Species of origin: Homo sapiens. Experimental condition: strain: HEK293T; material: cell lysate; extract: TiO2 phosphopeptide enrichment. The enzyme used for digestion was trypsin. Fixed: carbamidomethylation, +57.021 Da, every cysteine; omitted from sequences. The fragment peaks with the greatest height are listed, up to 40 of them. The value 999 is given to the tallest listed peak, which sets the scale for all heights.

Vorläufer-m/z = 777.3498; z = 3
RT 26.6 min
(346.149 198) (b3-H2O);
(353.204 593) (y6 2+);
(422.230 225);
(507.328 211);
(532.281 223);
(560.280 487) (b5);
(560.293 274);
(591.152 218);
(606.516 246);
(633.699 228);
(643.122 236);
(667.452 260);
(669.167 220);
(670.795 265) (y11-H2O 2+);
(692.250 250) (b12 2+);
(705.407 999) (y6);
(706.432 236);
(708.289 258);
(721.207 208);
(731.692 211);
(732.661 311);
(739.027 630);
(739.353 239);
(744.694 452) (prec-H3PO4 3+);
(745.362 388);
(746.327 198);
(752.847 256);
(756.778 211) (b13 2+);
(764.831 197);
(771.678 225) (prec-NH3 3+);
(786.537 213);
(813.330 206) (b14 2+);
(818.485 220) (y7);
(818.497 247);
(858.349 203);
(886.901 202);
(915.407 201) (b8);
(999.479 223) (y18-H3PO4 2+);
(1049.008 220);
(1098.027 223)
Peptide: HPEPVPEEGS[+79.9663]EDELPPQVHK - fairly confident, 90%
PTMs: phosphorylation on S10; Monoisotopic mass: 2329.0264 Da; Bond coverage: 5 of 19; Protein match: Autophagy-related protein 9A (ATG9A, Q7Z3C6); Position in protein: 819-838; Species: Homo sapiens; Order not shown by the fragments: H1-V5, P6-E8, G9-D12, P15-K20